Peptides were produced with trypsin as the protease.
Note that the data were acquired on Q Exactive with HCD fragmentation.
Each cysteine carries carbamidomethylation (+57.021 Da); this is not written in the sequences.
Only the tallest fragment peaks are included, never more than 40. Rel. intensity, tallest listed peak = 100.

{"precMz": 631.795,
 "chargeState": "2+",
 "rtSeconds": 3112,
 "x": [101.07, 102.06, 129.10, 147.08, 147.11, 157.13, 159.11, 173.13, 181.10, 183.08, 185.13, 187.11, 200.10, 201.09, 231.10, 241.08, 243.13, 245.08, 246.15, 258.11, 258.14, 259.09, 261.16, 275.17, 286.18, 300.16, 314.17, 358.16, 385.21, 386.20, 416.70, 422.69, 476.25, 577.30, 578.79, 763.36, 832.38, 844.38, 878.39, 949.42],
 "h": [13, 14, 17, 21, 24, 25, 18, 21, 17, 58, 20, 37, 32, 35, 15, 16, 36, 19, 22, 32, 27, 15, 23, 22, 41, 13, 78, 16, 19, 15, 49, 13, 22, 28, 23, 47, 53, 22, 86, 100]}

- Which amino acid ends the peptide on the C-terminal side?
  Lysine, K.

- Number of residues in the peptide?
  Length: 12 residues.

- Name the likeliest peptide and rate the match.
  (ac)-SALADGETSQNK, probability 0.99

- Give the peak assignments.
  949.42 -> y9 | 878.39 -> y8 | 314.17 -> b3 | 183.08 -> b2-H2O | 763.36 -> y7 | 286.18 -> a3 | 201.09 -> b2 | 577.30 -> y5 | 157.13 -> internal AL-CO | 147.11 -> y1 | 261.16 -> y2 | 476.25 -> y4 | 185.13 -> internal AL | 385.21 -> b4 | 129.10 -> y1-H2O | 231.10 -> internal ET | 102.06 -> a1 | 101.07 -> Q immonium | 300.16 -> internal LAD

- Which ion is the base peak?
  For m/z 949.42, the assignment is y9: the last 9 residues (ADGETSQNK), charge 1+.

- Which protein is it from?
  HAUS augmin like complex subunit 8 (HAUS8, A0A8V1AAX4, Gallus gallus), residues 2 to 13.

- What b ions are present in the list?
  b2, b3 and b4.

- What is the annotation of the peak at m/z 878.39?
  At m/z 878.39 the ion is y8, which denotes the last 8 residues (DGETSQNK), charge 1+.